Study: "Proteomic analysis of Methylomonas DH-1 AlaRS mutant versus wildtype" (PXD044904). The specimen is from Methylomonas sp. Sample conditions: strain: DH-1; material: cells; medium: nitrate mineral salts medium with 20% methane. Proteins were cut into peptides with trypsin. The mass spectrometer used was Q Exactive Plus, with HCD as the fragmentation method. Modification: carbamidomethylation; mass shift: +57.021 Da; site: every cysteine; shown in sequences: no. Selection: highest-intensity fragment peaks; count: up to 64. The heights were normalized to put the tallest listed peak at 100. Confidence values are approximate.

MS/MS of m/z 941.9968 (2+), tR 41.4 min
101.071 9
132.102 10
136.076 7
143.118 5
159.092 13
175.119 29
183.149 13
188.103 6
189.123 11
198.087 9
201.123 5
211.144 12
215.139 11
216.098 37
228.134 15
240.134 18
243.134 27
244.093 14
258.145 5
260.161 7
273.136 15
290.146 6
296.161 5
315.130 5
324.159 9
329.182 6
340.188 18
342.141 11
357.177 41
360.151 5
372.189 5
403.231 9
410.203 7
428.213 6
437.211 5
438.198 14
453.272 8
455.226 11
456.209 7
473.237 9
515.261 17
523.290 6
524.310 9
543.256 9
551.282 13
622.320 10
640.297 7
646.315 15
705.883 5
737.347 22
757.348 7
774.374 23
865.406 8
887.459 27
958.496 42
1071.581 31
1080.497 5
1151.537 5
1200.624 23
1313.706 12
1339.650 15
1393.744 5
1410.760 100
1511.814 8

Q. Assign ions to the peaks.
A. 1410.760 = y12, 958.496 = y8, 357.177 = int NEI, 216.098 = int NT, 1071.581 = y9, 175.119 = y1, 243.134 = int LE, 887.459 = y7, 774.374 = y6, 1200.624 = y10, 240.134 = b3-H2O, 340.188 = int PLE, 646.315 = y5, 228.134 = int IN, 244.093 = int NE, 183.149 = int PL-CO, 211.144 = int PL, 1313.706 = y11, 455.226 = b5-H2O, 215.139 = int LE-CO, 101.071 = imm(Q), 473.237 = b5, 524.310 = int PLELA, 198.087 = int NT-H2O, 403.231 = y3, 453.272 = int PLEL, 1511.814 = y13, 757.348 = y6-NH3, 456.209 = b5-NH3, 329.182 = int INT, 290.146 = y2, 188.103 = int NT-CO, 705.883 = y12(2+), 201.123 = int SI, 258.145 = b3, 1393.744 = y12-NH3, 372.189 = b4

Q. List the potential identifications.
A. GSINTPLELAIQNEIDR (prob. 99%)

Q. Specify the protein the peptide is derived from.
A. Probable phosphoketolase (A1332_23290, A0A177LT86, Methylomonas methanica), residues 728 to 744; it is shared, with other genes numbering 3.